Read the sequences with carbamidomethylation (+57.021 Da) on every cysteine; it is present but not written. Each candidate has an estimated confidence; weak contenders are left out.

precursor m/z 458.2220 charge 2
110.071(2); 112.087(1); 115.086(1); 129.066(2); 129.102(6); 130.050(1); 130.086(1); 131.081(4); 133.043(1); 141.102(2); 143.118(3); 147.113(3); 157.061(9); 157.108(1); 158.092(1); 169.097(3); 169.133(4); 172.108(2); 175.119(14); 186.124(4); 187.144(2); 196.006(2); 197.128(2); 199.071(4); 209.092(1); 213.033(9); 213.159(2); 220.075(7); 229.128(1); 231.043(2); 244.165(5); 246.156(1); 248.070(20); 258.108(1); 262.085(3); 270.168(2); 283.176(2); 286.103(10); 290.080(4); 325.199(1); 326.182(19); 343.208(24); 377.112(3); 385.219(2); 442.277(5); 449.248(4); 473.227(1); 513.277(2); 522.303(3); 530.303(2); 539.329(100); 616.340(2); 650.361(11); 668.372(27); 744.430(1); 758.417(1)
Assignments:
175.12 → y1+
246.16 → y2+
343.21 → y3+
442.28 → y4+
539.33 → y5+
270.17 → y5++
668.37 → y6+
248.07 → b2+
377.11 → b3+
157.11 → y1-H2O+
158.09 → y1-NH3+
229.13 → y2-NH3+
325.20 → y3-H2O+
326.18 → y3-NH3+
522.30 → y5-NH3+
650.36 → y6-H2O+
220.08 → a2+
141.10 → internal PA-CO
169.10 → internal PA
169.13 → internal PV-CO
197.13 → internal PV
262.09 → internal CE-CO
290.08 → internal CE
112.09 → immonium R-NH3
133.04 → immonium C(cam)
Top candidate: SCEPVPAR 99%
Theoretical neutral mass: 914.4280 Da; Cleavages seen: 6 of 7; From protein: Titin (TTN, Q8WZ42); Position in protein: 26602-26609; Residues the ladder does not order: S1-C2

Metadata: This one is from Homo sapiens. The sample: clinical group: histologically normal; time: adult; material: heart; extract: SDS-PAGE gel protein fractionation; method: gel fractionation, LTQ Orbitrap Elite; fraction: 07. Enzyme: trypsin. Fragmentation: HCD.